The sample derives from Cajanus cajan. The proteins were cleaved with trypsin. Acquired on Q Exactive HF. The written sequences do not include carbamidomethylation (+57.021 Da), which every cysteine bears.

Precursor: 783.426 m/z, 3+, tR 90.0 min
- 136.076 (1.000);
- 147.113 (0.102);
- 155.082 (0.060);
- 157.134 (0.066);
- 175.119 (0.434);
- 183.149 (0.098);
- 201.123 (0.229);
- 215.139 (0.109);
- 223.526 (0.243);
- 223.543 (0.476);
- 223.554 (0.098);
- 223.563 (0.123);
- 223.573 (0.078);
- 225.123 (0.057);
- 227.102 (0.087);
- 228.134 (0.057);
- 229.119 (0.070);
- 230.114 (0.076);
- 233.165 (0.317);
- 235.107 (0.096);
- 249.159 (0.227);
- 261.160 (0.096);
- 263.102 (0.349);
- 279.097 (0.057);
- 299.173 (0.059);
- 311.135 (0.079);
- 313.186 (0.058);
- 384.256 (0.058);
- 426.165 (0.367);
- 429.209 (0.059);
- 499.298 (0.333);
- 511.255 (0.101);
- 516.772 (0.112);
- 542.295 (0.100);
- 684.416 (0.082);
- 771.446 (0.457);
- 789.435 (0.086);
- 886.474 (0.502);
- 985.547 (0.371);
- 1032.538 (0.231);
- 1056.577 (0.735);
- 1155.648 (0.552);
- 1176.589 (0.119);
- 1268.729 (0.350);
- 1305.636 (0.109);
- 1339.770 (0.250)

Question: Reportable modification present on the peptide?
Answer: Negative.

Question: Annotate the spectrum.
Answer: y1 +R at 175.12 | y4 +PIN at 499.30 | y6 +GK at 684.42 | y7 +S at 771.45 | y8 +D at 886.47 | y9 +V at 985.55 | y10 +A at 1056.58 | y11 +V at 1155.65 | y12 +L at 1268.73 | y13 +A at 1339.77 | b2 +FD at 263.10 | b3 +Y at 426.17 | y15-H2O++ at 789.44 | b10-NH3 at 1176.59 | a2 at 235.11 | int LT at 215.14 | int IN at 228.13 | int TQ at 230.11 | int DY at 279.10 | int QAL at 313.19 | int TQQA at 429.21 | imm(Y) at 136.08

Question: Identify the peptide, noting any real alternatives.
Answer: FDYILTQQALVAVDSGKPINR 99%

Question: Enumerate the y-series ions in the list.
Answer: y1, y4, y6, y7, y8, y9, y10, y11, y12 and y13.